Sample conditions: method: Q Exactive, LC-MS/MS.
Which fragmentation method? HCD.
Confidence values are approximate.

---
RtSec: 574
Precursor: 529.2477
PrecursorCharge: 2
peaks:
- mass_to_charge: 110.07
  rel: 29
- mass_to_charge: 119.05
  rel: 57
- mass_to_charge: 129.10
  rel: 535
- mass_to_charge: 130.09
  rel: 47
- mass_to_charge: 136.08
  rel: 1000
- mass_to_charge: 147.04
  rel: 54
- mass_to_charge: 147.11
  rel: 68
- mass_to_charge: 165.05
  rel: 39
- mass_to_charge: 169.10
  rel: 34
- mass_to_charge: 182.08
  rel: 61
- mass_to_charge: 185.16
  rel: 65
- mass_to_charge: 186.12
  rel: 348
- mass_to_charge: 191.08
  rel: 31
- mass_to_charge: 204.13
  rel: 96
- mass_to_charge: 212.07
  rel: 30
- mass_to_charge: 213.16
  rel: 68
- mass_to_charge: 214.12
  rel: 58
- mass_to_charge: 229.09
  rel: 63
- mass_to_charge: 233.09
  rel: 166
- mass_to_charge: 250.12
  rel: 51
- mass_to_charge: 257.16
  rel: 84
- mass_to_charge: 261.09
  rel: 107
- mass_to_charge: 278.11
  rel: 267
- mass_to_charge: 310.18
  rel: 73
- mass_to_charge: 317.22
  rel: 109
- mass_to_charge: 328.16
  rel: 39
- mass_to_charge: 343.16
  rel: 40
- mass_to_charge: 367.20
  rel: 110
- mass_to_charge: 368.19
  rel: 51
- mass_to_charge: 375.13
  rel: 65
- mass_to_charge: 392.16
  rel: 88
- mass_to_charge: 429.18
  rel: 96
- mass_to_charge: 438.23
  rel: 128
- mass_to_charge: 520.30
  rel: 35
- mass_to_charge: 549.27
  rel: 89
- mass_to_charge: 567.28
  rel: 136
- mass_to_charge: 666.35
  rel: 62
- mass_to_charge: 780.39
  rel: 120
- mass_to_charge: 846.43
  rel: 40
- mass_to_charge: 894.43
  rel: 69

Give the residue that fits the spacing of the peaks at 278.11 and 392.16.
Gap 114.05: asparagine (N), residue mass 114.04.

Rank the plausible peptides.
{"YNNVEAGKY": "probable"}

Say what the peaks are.
mz,ion
136.08,Y immonium
182.08,y1
186.12,int(GK)
214.12,int(NV)
229.09,int(NN)
250.12,a2
257.16,int(AGK)
261.09,b2-NH3
278.11,b2
310.18,y2
328.16,int(NNV)
343.16,int(NVE)
367.20,y3
375.13,b3-NH3
392.16,b3
438.23,y4
549.27,y5-H2O
567.28,y5
666.35,y6
780.39,y7
894.43,y8

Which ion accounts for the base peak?
You are looking at Y immonium at m/z 136.08, which corresponds to the immonium ion of tyrosine.

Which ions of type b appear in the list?
b2 and b3.

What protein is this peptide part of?
Hydroxymethylglutaryl-CoA synthase, mitochondrial (HMGCS2, P54868), residues 76 to 84.

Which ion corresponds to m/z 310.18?
Ion: y2. m/z: 310.18. Corresponds to the last 2 residues (KY), charge 1+.